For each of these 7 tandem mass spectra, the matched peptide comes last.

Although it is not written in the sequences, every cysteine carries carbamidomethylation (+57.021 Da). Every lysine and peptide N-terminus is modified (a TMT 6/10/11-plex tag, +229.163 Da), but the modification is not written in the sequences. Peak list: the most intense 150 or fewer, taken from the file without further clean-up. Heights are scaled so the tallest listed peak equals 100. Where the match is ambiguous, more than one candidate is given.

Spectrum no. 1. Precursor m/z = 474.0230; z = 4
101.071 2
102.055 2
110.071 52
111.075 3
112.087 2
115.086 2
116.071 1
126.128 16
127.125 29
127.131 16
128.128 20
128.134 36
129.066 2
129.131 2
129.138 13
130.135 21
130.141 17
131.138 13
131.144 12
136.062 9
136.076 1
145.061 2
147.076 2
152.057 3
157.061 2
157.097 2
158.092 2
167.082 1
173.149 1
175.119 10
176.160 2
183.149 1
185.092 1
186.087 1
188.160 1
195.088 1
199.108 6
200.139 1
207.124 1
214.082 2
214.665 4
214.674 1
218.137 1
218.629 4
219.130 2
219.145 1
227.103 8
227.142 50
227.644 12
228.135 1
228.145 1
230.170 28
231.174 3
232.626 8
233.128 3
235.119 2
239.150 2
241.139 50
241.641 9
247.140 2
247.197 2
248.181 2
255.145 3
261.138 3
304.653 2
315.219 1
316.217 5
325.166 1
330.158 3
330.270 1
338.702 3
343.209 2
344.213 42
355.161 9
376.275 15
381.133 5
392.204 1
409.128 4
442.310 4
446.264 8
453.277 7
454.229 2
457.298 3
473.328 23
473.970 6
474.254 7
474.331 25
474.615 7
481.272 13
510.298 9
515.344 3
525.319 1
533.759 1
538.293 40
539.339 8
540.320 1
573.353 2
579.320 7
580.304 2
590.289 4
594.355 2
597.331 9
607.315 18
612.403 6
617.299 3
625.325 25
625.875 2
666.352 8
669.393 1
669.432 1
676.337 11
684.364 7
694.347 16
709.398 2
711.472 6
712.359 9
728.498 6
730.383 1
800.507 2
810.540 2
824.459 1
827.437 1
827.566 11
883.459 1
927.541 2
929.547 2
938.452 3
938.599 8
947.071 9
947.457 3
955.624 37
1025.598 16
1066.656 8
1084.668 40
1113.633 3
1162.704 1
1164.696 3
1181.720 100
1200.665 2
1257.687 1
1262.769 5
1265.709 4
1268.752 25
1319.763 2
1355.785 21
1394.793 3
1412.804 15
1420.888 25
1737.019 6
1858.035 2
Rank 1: NHGSSPEQVVRPK (confidence 99%)
Share of listed intensity explained: 71%; Backbone bonds with an ion: 11 of 12; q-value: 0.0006; Observed mass: 1892.063 Da
What each peak is: 101.07 [Q immonium], 102.06 [E immonium], 110.07 [H immonium], 111.08 [H immonium+i], 112.09 [R-17 immonium], 126.13 [tag reporter], 127.13 [tag reporter], 127.13 [tag reporter], 128.13 [tag reporter], 128.13 [tag reporter], 129.13 [tag reporter], 129.14 [tag reporter], 130.14 [tag reporter], 130.14 [tag reporter], 131.14 [tag reporter], 131.14 [tag reporter], 145.06 [GS internal], 157.10 [SP-28 internal], 167.08 [SP-18 internal], 185.09 [SP internal], 195.09 [HG internal], 199.11 [PE-28 internal], 200.14 [QV-28 internal], 227.10 [PE internal], 228.14 [QV internal], 230.17 [tag ion], 231.17 [tag ion+i], 232.63 [b2-17^2], 233.13 [b2-17^2+i], 241.14 [b2^2], 241.64 [b2^2+i], 261.14 [b3-17^2], 304.65 [b4-17^2], 315.22 [y3^2], 316.22 [a1], 344.21 [b1], 355.16 [PEQ internal], 376.28 [y1], 453.28 [a2], 454.23 [PEQV internal], 481.27 [b2], 510.30 [a3], 533.76 [b8^2], 538.29 [b3], 597.33 [a4], 607.32 [b4-18], 612.40 [y3-17], 625.33 [b4], 625.88 [y9-18^2], 669.39 [y10-18^2], 684.36 [a5], 694.35 [b5-18], 709.40 [PEQVVR internal], 711.47 [y4-17], 712.36 [b5], 728.50 [y4], 810.54 [y5-17], 827.57 [y5], 938.45 [b7], 938.60 [y6-17], 955.62 [y6], 1066.66 [y7-18], 1084.67 [y7], 1164.70 [y8-17], 1181.72 [y8], 1268.75 [y9], 1355.79 [y10], 1394.79 [y11-18], 1412.80 [y11]

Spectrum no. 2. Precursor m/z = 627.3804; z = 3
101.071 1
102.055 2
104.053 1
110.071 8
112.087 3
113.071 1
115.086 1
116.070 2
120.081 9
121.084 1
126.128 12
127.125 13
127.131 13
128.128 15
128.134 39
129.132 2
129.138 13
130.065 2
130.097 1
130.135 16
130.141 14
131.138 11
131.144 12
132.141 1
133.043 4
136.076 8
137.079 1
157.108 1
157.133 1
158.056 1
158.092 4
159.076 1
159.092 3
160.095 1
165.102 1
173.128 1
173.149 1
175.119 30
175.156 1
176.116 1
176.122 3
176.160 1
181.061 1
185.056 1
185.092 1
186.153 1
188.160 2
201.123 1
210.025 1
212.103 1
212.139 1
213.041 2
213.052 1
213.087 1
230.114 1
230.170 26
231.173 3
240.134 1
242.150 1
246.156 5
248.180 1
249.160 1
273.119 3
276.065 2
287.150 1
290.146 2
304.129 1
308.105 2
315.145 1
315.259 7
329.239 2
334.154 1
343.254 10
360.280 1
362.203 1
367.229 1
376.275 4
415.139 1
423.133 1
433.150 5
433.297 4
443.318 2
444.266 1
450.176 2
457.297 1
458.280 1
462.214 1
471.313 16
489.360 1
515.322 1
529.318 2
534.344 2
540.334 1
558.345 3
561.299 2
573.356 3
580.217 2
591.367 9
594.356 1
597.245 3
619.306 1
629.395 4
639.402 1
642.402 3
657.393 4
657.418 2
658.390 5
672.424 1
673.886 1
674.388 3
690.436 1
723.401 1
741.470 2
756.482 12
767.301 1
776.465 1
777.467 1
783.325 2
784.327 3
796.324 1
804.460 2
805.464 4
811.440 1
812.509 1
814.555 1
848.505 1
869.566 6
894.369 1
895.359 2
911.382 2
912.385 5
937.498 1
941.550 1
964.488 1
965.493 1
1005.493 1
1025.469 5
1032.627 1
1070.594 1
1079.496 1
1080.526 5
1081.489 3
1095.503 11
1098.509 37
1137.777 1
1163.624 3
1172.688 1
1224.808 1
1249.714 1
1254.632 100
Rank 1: VQTVVLYGTVGTGK (confidence 90%)
Share of listed intensity explained: 39%; Backbone bonds with an ion: 12 of 13; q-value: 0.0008; Observed mass: 1879.119 Da
What each peak is: 101.07 [Q immonium], 126.13 [tag reporter], 127.13 [tag reporter], 127.13 [tag reporter], 128.13 [tag reporter], 128.13 [tag reporter], 129.13 [tag reporter], 129.14 [tag reporter], 130.14 [tag reporter], 130.14 [tag reporter], 131.14 [tag reporter], 131.14 [tag reporter], 132.14 [tag reporter+i], 136.08 [Y immonium], 137.08 [Y immonium+i], 230.17 [tag ion], 231.17 [tag ion+i], 329.24 [b1], 376.28 [y1], 433.30 [y2], 457.30 [b2], 534.34 [y3], 540.33 [b3-18], 558.35 [b3], 573.36 [y4-18], 591.37 [y4], 639.40 [b4-18], 657.42 [b4], 672.42 [y5-18], 690.44 [y5], 756.48 [b5], 848.51 [y7], 869.57 [b6], 1032.63 [b7], 1172.69 [b9-18]

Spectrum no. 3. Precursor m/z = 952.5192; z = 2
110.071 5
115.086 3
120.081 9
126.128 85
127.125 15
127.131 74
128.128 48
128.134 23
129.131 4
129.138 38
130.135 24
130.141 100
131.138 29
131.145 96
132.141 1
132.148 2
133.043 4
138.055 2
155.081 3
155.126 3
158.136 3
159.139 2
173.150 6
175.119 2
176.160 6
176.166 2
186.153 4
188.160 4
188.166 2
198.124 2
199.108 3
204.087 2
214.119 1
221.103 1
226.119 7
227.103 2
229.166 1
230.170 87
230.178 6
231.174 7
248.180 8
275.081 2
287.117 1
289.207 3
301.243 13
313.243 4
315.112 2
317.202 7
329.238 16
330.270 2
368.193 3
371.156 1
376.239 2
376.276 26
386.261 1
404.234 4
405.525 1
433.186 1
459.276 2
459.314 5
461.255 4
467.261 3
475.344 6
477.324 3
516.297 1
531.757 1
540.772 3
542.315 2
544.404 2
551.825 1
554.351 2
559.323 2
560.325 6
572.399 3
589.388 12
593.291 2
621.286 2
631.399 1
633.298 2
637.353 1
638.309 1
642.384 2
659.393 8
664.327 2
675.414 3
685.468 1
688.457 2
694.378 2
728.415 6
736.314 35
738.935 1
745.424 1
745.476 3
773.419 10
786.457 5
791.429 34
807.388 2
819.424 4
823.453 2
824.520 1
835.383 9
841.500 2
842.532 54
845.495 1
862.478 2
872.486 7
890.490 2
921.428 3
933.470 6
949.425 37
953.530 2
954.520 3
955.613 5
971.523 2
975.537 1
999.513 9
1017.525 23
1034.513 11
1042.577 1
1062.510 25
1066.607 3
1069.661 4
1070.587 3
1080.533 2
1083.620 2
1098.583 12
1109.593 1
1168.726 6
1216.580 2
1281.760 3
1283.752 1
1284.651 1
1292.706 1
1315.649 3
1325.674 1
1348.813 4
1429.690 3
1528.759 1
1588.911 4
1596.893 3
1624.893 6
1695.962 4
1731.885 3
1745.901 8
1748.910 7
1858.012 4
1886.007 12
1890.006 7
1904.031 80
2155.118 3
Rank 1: SSGCDVNLPGVNVK (confidence 99%)
Share of listed intensity explained: 71%; Backbone bonds with an ion: 13 of 13; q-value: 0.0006; Observed mass: 1903.024 Da
What each peak is: 126.13 [tag reporter], 127.13 [tag reporter], 127.13 [tag reporter], 128.13 [tag reporter], 128.13 [tag reporter], 129.13 [tag reporter], 129.14 [tag reporter], 130.14 [tag reporter], 130.14 [tag reporter], 131.14 [tag reporter], 131.15 [tag reporter], 132.14 [tag reporter+i], 132.15 [tag reporter+i], 133.04 [C(cam) immonium], 230.17 [tag ion], 231.17 [tag ion+i], 289.21 [a1], 317.20 [b1], 368.19 [PGVN internal], 376.24 [a2], 376.28 [y1], 404.23 [b2], 461.26 [b3], 467.26 [PGVNV internal], 475.34 [y2], 589.39 [y3], 593.29 [a4], 621.29 [b4], 642.38 [y10^2], 688.46 [y4], 736.31 [b5], 745.48 [y5], 807.39 [a6], 835.38 [b6], 842.53 [y6], 921.43 [a7], 949.43 [b7], 955.61 [y7], 1034.51 [a8], 1062.51 [b8], 1069.66 [y8], 1168.73 [y9], 1216.58 [b10], 1283.75 [y10], 1315.65 [b11], 1429.69 [b12], 1528.76 [b13], 1904.03 [prec]

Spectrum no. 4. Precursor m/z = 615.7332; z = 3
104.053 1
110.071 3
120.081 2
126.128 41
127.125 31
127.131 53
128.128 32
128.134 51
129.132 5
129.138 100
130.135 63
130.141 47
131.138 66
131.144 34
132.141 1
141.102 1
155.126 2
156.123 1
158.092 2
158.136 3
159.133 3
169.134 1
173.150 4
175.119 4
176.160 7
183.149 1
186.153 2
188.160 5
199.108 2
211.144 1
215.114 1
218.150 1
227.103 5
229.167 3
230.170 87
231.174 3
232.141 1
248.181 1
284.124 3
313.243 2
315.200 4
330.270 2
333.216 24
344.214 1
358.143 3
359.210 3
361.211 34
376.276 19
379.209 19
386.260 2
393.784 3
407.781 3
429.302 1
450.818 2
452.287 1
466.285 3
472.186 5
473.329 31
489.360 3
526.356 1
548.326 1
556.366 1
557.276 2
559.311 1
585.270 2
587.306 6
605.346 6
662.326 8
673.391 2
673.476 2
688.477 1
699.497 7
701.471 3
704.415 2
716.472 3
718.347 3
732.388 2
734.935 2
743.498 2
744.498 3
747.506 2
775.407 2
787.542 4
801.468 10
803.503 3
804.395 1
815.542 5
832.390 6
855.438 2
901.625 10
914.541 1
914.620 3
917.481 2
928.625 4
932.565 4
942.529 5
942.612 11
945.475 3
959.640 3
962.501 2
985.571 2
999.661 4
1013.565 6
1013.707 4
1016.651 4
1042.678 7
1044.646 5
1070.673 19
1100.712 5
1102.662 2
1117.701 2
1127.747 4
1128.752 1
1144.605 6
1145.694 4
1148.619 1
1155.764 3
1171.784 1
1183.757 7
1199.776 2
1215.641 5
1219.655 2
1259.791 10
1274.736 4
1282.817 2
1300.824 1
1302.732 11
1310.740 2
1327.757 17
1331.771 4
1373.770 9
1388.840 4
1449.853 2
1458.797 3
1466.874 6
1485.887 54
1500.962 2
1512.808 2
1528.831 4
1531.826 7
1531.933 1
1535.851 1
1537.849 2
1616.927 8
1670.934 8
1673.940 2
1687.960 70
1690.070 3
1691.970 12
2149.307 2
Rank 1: IKELGM(ox)LIPK (confidence 99%)
Share of listed intensity explained: 52%; Backbone bonds with an ion: 5 of 9; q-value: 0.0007; Observed mass: 1844.178 Da
What each peak is: 104.05 [M immonium], 126.13 [tag reporter], 127.13 [tag reporter], 127.13 [tag reporter], 128.13 [tag reporter], 128.13 [tag reporter], 129.13 [tag reporter], 129.14 [tag reporter], 130.14 [tag reporter], 130.14 [tag reporter], 131.14 [tag reporter], 131.14 [tag reporter], 132.14 [tag reporter+i], 230.17 [tag ion], 231.17 [tag ion+i], 376.28 [y1], 473.33 [y2], 699.50 [y4], 999.66 [b5], 1259.79 [b7]

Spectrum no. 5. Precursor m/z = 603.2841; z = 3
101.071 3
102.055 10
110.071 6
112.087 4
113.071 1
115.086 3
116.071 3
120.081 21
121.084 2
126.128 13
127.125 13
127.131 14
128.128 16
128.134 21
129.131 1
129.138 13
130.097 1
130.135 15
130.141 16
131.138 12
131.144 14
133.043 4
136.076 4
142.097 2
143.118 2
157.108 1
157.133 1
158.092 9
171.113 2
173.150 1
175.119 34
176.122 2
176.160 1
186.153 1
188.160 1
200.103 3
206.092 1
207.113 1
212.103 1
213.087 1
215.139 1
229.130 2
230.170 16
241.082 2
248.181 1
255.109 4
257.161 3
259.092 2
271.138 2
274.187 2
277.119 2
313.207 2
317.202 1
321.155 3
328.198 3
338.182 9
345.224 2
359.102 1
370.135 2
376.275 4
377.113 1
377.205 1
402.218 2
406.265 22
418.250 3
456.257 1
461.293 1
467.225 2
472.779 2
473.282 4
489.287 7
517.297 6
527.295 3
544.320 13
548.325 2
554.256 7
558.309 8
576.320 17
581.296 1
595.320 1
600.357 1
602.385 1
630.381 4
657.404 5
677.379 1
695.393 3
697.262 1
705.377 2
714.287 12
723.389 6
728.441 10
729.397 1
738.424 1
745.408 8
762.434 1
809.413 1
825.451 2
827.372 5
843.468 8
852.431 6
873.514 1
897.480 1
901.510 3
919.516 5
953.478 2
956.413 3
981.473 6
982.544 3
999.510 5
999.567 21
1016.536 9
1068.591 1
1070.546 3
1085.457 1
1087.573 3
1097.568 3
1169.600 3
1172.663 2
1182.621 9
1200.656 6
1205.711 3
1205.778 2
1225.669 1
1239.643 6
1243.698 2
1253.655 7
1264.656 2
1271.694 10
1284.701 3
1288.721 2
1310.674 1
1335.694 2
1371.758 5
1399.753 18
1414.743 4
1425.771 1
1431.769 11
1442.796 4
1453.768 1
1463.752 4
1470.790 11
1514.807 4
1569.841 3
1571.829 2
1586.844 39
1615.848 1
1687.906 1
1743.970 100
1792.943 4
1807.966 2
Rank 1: STASFEELCSEYR (confidence 99%)
Share of listed intensity explained: 42%; Backbone bonds with an ion: 12 of 12; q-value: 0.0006; Observed mass: 1806.830 Da
What each peak is: 102.06 [E immonium], 112.09 [R-17 immonium], 120.08 [F immonium], 121.08 [F immonium+i], 126.13 [tag reporter], 127.13 [tag reporter], 127.13 [tag reporter], 128.13 [tag reporter], 128.13 [tag reporter], 129.13 [tag reporter], 129.14 [tag reporter], 130.14 [tag reporter], 130.14 [tag reporter], 131.14 [tag reporter], 131.14 [tag reporter], 133.04 [C(cam) immonium], 136.08 [Y immonium], 157.11 [y1-18], 158.09 [y1-17], 175.12 [y1], 176.12 [y1+i], 230.17 [tag ion], 317.20 [b1], 321.16 [y2-17], 338.18 [y2], 359.10 [CSE-18 internal], 377.11 [CSE internal], 418.25 [b2], 461.29 [a3], 467.23 [y3], 489.29 [b3], 548.33 [a4], 554.26 [y4], 558.31 [b4-18], 576.32 [b4], 695.39 [a5], 697.26 [y5-17], 705.38 [b5-18], 714.29 [y5], 723.39 [b5], 827.37 [y6], 852.43 [b6], 953.48 [a7], 956.41 [y7], 981.47 [b7], 1085.46 [y8]

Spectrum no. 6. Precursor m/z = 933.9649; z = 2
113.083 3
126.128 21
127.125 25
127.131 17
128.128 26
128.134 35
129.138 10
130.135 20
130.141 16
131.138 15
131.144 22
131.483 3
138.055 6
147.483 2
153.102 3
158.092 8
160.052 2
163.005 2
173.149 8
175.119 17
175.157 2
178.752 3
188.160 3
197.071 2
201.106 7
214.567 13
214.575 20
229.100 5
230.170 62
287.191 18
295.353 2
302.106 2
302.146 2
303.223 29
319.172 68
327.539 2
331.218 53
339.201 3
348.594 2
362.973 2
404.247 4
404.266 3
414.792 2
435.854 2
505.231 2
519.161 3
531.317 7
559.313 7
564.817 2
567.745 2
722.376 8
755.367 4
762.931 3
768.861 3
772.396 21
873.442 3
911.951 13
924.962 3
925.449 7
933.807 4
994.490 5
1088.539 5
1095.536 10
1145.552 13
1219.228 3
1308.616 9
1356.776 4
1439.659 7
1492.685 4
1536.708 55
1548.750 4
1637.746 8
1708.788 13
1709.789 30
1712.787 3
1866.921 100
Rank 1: TPMYGSQTPLQDGSR (confidence 99%)
Share of listed intensity explained: 78%; Backbone bonds with an ion: 9 of 14; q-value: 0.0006; Observed mass: 1865.915 Da
What each peak is: 126.13 [tag reporter], 127.13 [tag reporter], 127.13 [tag reporter], 128.13 [tag reporter], 128.13 [tag reporter], 129.14 [tag reporter], 130.14 [tag reporter], 130.14 [tag reporter], 131.14 [tag reporter], 131.14 [tag reporter], 158.09 [y1-17], 175.12 [y1], 201.11 [PM-28 internal], 229.10 [PM internal], 230.17 [tag ion], 302.15 [y3-17], 303.22 [a1], 319.17 [y3], 331.22 [b1], 339.20 [PLQ internal], 531.32 [a3], 559.31 [b3], 722.38 [b4], 755.37 [y7-17], 768.86 [y14^2], 772.40 [y7], 873.44 [y8], 924.96 [prec-18^2], 925.45 [prec-17^2], 994.49 [b7], 1088.54 [y10], 1095.54 [b8], 1145.55 [y11], 1308.62 [y12], 1439.66 [y13], 1536.71 [y14], 1548.75 [b12], 1866.92 [prec]

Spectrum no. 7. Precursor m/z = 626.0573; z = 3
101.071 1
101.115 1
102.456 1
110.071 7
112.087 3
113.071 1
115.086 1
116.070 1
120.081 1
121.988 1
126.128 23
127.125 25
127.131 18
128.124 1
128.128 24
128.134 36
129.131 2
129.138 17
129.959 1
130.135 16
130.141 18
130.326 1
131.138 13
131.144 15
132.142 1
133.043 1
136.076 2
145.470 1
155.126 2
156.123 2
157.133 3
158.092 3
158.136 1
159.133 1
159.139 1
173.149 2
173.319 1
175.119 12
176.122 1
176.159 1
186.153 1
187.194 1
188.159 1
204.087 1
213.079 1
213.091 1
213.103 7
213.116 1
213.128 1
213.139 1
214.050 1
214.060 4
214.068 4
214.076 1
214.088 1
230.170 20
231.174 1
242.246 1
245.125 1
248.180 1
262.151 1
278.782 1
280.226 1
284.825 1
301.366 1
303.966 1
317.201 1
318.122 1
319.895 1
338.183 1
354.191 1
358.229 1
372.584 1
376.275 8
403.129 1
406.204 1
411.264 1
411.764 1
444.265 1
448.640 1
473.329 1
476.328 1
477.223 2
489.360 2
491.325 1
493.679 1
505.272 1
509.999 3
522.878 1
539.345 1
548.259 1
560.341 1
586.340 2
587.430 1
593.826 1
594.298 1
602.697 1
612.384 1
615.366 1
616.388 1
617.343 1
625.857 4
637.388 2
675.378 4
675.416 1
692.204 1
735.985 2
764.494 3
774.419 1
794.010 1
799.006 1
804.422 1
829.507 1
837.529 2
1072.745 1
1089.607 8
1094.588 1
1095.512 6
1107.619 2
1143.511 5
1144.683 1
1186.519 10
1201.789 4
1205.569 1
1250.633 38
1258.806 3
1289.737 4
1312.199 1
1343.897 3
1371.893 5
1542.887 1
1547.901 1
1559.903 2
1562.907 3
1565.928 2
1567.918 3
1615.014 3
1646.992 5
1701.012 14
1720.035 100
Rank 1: KKQEGIVGSSR (confidence 90%)
Share of listed intensity explained: 48%; Backbone bonds with an ion: 9 of 10; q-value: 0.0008; Observed mass: 1875.150 Da
What each peak is: 101.07 [Q immonium], 112.09 [R-17 immonium], 126.13 [tag reporter], 127.13 [tag reporter], 127.13 [tag reporter], 128.12 [tag reporter], 128.13 [tag reporter], 128.13 [tag reporter], 129.13 [tag reporter], 129.14 [tag reporter], 130.14 [tag reporter], 130.14 [tag reporter], 131.14 [tag reporter], 131.14 [tag reporter], 132.14 [tag reporter+i], 158.09 [y1-17], 175.12 [y1], 176.12 [y1+i], 230.17 [tag ion], 231.17 [tag ion+i], 245.13 [y2-17], 262.15 [y2], 406.20 [y4], 505.27 [y5], 587.43 [b1], 675.38 [y7], 735.99 [b7^2], 764.49 [b8^2], 799.01 [b9-18^2], 804.42 [y8], 1072.75 [b3], 1201.79 [b4], 1258.81 [b5], 1289.74 [y10], 1343.90 [a6], 1371.89 [b6], 1615.01 [b9]

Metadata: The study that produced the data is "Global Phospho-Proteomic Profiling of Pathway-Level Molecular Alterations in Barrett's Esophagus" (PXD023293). Species sampled: Homo sapiens. Peptides were generated by digestion with trypsin. Analysis was carried out on Q Exactive HF-X. The peak lists were processed by MaxQuant, which moves fragments of known charge to their 1+ m/z.